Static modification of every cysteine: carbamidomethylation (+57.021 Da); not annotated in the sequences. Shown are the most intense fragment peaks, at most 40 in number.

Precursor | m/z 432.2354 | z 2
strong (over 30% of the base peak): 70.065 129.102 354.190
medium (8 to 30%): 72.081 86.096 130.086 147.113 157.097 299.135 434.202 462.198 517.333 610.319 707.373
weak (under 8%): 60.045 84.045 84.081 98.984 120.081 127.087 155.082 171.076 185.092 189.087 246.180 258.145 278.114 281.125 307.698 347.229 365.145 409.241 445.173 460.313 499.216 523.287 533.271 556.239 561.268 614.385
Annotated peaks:
  147.113 y1 +K
  246.180 y2 +V
  409.241 y3 +Y
  523.287 y4 +N
  610.319 y5 +S
  707.373 y6 +P
  354.190 y6(2+)
  157.097 b2 +GV
  130.086 y1-NH3
  129.102 a2
  185.092 int(PS)
  278.114 int(NY)
  281.125 int(PSN-H2O)
  299.135 int(PSN)
  365.145 int(SNY)
  462.198 int(PSNY)
  561.268 int(PSNYV)
  60.045 S immonium
  70.065 P immonium
  72.081 V immonium
  84.081 K-NH3 immonium
ID: GVPSNYVK
Certainty: very high
Modified residues: none; Formula: C39H62N10O12; Calculated mass: 862.4549 Da; Share of listed intensity explained: 84%; Cleavages seen: 6 of 7; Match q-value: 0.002; Observed mass: 862.456 Da

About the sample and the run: Sample conditions: organism: Helicobacter pylori. Proteolytic enzyme: trypsin.